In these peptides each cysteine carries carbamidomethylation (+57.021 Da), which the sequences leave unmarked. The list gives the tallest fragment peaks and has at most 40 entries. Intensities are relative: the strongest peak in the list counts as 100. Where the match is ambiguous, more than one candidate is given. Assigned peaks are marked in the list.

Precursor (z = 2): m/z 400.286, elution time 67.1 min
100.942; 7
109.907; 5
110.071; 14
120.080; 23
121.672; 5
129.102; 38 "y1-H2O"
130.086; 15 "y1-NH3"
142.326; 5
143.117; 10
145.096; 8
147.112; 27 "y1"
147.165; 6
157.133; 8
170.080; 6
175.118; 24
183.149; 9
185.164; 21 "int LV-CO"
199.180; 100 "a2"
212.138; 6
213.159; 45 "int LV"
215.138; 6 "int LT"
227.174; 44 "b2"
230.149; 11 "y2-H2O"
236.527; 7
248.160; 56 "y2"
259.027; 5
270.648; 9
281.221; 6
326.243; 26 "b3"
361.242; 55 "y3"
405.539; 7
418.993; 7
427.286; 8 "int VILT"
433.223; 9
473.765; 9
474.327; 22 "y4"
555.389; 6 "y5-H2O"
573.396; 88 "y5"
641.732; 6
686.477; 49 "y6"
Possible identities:
1. ILVILTK (95%)
Mods: none
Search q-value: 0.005
Neutral mass: 798.557 Da
Order not shown by the fragments: none

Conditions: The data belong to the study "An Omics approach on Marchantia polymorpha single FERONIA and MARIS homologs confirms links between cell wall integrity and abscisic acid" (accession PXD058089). Sample species: Marchantia polymorpha. Sample conditions: run type: fraction series; material: thallus with rhizoids; pooled conditions: Tak-1, Tak-2, Mpfer-1, Mpmri-1; extract: strong cation exchange fractionation; fraction: SCX fraction 8. Digested with trypsin. Setup: Q Exactive Plus, HCD.